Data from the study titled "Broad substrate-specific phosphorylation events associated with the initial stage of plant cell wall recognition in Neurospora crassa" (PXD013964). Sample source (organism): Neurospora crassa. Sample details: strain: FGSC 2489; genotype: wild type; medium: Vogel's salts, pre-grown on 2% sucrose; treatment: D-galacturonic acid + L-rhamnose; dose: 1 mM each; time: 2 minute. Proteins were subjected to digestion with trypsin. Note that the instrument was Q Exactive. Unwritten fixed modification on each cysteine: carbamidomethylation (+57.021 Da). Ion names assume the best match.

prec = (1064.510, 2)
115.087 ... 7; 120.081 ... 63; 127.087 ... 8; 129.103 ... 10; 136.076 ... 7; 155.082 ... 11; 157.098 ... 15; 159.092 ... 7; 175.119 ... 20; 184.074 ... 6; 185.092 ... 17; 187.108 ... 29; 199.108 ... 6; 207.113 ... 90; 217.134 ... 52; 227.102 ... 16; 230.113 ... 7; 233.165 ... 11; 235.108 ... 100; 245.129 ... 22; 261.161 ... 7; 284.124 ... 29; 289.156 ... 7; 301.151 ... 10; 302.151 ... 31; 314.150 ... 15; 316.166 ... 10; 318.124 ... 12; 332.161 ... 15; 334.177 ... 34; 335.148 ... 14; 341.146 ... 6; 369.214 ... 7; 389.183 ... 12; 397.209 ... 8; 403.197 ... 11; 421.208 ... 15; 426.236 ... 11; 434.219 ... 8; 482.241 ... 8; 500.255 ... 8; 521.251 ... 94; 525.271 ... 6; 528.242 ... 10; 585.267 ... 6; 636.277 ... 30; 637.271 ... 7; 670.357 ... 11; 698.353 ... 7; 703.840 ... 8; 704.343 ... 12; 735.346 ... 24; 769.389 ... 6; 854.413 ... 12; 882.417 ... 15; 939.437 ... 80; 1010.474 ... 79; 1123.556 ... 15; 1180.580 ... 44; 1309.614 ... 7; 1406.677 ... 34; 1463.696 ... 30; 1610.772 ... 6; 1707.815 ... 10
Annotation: y1 +R at 175.119 | y2 +C at 335.148 | y3 +V at 434.219 | y4 +S at 521.251 | y5 +D at 636.277 | y6 +V at 735.346 | y7 +F at 882.417 | y8 +G at 939.437 | y9 +A at 1010.474 | y10 +L at 1123.556 | y11 +G at 1180.580 | y12 +E at 1309.614 | y13 +P at 1406.677 | y13^2 at 703.840 | y14 +G at 1463.696 | y15 +F at 1610.772 | y16 +P at 1707.815 | y16^2 at 854.413 | b2 +SF at 235.108 | b3 +V at 334.177 | b4 +S at 421.208 | y2-NH3 at 318.124 | b3-H2O at 316.166 | b4-H2O at 403.197 | b5-H2O at 500.255 | b7-H2O at 704.343 | a2 at 207.113 | internal-GP-CO at 127.087 | internal-GP at 155.082 | internal-SP-CO at 157.098 | internal-SP at 185.092 | internal-VS at 187.108 | internal-PE-CO at 199.108 | internal-PF-CO at 217.134 | internal-PE at 227.102 | internal-PF at 245.129 | internal-GPE at 284.124 | internal-PFG at 302.151 | internal-SPF-H2O at 314.150 | internal-SPF at 332.161 | internal-GPEG at 341.146 | internal-SPFG at 389.183 | internal-PEGL at 397.209 | internal-PEGLAG at 525.271 | internal-PFGPE at 528.242 | internal-PFGPEG at 585.267 | F immonium at 120.081
Top candidate: SFVSPFGPEGLAGFVDSVCR
Match confidence: 0.99
Modified residues: only the fixed ones
Chemical formula: C96H142N24O29S
Intensity explained: 90%
Bonds covered: 18 of 19
Source protein: Elongation of fatty acids protein (NCU08976, Q7S2Z3)
Residues: 117-136
Species: Neurospora crassa
Measured neutral mass: 2127.005 Da